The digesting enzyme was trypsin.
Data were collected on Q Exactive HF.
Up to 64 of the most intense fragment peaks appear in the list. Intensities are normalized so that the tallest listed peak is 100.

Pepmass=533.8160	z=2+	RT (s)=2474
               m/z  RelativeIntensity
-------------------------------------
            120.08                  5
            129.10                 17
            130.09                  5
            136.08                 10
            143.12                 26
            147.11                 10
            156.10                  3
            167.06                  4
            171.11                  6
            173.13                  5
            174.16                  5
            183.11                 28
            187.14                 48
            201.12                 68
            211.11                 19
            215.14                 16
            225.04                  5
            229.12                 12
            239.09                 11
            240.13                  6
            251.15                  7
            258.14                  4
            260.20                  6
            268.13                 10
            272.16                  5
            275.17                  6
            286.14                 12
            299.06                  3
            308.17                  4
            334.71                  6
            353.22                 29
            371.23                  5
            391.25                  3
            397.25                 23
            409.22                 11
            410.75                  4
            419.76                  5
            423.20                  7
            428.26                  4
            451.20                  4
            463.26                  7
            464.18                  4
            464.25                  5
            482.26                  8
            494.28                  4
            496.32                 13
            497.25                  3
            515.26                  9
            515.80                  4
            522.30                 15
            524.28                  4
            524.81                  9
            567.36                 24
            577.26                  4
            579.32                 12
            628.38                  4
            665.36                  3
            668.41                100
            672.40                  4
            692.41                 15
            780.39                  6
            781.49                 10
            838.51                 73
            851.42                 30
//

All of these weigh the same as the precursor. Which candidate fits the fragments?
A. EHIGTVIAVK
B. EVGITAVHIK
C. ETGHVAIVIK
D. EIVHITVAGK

B, EVGITAVHIK.

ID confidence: almost certain
Labelled peaks: 129.10 [y(1)-H2O], 130.09 [y(1)-NH3], 143.12 [internal GI-CO], 147.11 [y(1)], 171.11 [internal GI], 187.14 [internal IT-CO], 201.12 [a(2)], 211.11 [b(2)-H2O], 215.14 [internal IT], 229.12 [b(2)], 251.15 [internal HI], 258.14 [a(3)], 260.20 [y(2)], 268.13 [b(3)-H2O], 272.16 [internal GIT], 286.14 [b(3)], 308.17 [internal AVH], 334.71 [y(6)^2], 371.23 [internal VGIT], 391.25 [y(7)^2], 397.25 [y(3)], 409.22 [internal TAVH], 410.75 [y(8)-H2O^2], 419.76 [y(8)^2], 482.26 [b(5)-H2O], 496.32 [y(4)], 524.81 [precursor-H2O^2], 567.36 [y(5)], 668.41 [y(6)], 781.49 [y(7)], 838.51 [y(8)]